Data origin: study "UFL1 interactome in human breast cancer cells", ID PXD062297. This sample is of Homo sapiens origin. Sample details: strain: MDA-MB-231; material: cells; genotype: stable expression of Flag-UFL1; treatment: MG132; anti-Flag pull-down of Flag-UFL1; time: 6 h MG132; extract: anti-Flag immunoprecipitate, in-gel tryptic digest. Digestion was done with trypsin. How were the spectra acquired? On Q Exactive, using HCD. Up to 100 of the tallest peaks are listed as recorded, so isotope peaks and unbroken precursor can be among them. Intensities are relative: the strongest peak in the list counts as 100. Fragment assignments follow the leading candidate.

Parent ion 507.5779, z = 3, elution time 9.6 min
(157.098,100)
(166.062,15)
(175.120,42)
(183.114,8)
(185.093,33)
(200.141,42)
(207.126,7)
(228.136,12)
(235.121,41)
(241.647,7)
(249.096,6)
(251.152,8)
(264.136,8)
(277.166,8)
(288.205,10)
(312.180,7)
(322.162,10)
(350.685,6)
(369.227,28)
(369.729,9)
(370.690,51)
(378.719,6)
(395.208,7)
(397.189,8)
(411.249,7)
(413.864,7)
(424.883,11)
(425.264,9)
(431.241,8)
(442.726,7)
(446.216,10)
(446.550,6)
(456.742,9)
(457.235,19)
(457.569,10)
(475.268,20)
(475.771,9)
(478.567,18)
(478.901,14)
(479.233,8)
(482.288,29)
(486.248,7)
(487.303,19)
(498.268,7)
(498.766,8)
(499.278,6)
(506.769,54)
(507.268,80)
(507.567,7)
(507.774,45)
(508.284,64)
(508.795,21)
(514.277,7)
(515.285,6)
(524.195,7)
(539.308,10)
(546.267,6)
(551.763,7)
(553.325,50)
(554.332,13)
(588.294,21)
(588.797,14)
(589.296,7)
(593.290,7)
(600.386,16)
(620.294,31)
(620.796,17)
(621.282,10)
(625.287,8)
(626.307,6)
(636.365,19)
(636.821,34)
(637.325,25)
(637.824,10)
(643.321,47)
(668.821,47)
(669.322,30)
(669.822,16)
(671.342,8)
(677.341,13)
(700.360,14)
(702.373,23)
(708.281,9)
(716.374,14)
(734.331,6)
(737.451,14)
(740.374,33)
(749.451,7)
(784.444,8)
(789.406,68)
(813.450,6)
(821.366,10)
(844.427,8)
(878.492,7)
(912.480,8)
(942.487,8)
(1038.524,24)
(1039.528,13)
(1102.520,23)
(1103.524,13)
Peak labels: 175.120 -> y1; 288.205 -> y2; 425.264 -> y3; 482.288 -> y4; 241.647 -> y4²⁺; 553.325 -> y5; 277.166 -> y5²⁺; 700.360 -> y6; 350.685 -> y6²⁺; 813.450 -> y7; 942.487 -> y8; 1102.520 -> y9; 551.763 -> y9²⁺; 620.294 -> y10²⁺; 413.864 -> y10³⁺; 668.821 -> y11²⁺; 446.216 -> y11³⁺; 478.567 -> y12³⁺; 185.093 -> b2; 708.281 -> b6; 821.366 -> b7; 636.365 -> y6-CH4SO; 749.451 -> y7-CH4SO; 878.492 -> y8-CH4SO; 1038.524 -> y9-CH4SO; 588.294 -> y10-CH4SO²⁺; 636.821 -> y11-CH4SO²⁺; 264.136 -> b3-H2O; 157.098 -> a2; 486.248 -> precursor-CH4SO³⁺; 524.195 -> internal-PHC[Carbamidomethyl]E; 734.331 -> internal-PPHC[Carbamidomethyl]EL; 446.550 -> y11³⁺ isotope; 478.901 -> y12³⁺ isotope; 479.233 -> y12³⁺ 2nd isotope; 554.332 -> y5 isotope; 588.797 -> y10-CH4SO²⁺ isotope; 589.296 -> y10-CH4SO²⁺ 2nd isotope; 620.796 -> y10²⁺ isotope; 637.325 -> y11-CH4SO²⁺ isotope; 637.824 -> y11-CH4SO²⁺ 2nd isotope; 669.322 -> y11²⁺ isotope; 669.822 -> y11²⁺ 2nd isotope; 1039.528 -> y9-CH4SO isotope; 1103.524 -> y9 isotope
Proposed sequence: SPPHC[Carbamidomethyl]ELM[Oxidation]AGHLR
Probability correct: 0.99
Runners-up: n/a
PTMs: carbamidomethylation on C5 and oxidation on M8
Chemical formula: C63H101N21O19S2
Precursor error: +6.2 ppm
Explained intensity: 45%
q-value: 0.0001
Protein match: Calcium homeostasis endoplasmic reticulum protein (CHERP, Q8IWX8)
Taxon: Homo sapiens
Measured neutral mass: 1519.712 Da